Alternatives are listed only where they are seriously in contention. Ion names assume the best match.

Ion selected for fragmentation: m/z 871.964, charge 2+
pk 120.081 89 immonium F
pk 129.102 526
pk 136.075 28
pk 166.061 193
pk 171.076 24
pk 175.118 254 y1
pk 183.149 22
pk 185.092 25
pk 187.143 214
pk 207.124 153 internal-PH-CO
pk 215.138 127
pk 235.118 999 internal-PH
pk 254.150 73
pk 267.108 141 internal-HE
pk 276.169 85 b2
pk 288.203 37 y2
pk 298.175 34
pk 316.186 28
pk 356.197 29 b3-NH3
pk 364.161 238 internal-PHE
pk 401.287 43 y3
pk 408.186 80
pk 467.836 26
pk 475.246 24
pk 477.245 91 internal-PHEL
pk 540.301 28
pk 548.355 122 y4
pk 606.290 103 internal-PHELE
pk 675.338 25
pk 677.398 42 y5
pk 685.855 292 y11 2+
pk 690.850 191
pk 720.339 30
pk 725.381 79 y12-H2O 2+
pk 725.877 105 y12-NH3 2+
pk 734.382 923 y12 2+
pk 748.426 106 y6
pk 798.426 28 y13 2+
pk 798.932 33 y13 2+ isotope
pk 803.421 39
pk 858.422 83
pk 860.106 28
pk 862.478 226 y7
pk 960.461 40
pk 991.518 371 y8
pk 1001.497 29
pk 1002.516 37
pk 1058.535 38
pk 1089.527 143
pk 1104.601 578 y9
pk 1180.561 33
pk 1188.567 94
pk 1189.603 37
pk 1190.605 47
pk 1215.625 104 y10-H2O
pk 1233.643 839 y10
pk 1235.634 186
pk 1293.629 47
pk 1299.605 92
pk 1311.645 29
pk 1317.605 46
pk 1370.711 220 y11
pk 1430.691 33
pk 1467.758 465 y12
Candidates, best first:
* FKPHELENAEFLLR - 99%
Formula: C81H123N21O22; Theoretical neutral mass: 1741.9152 Da; Bonds covered: 13 of 13; Neutral mass: 1741.913 Da

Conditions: The material is from Saccharomyces cerevisiae. Recorded for this sample: material: whole cell lysate, affinity pulldown eluate; medium: YPD; time: mid-exponential phase. The enzyme used for digestion was trypsin. Acquisition was done on Q Exactive.